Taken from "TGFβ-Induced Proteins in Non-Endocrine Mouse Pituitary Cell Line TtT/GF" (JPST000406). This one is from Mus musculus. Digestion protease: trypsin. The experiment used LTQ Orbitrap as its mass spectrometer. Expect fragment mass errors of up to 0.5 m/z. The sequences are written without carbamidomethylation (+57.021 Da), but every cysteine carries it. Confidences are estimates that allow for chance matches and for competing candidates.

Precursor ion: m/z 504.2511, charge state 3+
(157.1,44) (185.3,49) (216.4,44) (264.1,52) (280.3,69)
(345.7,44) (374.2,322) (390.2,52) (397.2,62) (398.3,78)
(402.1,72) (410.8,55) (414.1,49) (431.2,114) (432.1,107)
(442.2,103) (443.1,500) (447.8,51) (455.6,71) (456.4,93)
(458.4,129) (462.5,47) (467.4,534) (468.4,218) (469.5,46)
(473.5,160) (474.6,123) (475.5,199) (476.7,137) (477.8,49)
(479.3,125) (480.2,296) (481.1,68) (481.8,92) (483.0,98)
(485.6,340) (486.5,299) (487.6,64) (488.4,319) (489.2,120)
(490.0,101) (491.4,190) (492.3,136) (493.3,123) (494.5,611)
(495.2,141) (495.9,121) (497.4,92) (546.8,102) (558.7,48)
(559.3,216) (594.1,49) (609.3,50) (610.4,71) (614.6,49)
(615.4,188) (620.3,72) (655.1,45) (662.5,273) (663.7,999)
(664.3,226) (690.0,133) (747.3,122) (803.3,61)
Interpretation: SPPHCELMAGHLR(+6.02)
Match probability: 99%
Close rivals: none
Chemical formula: C57[13C]6H101N21O18S2 | Mass error: +2.5 ppm | Intensity explained: 33% | Bond coverage: 8 of 12 | Protein's organism: Mus musculus | Precursor neutral mass: 1509.731 Da | Stretches of unproven order: C5-M8, L12-R13
Fragment annotation:
431.2 y3+
488.4 y4+
559.3 y5+
280.3 y5++
546.8 y9++
615.4 y10++
663.7 y11++
443.1 y11+++
475.5 y12+++
185.3 b2+
476.7 b8++
609.3 b11++
264.1 b3-H2O+
157.1 a2+
489.2 y4+ M+1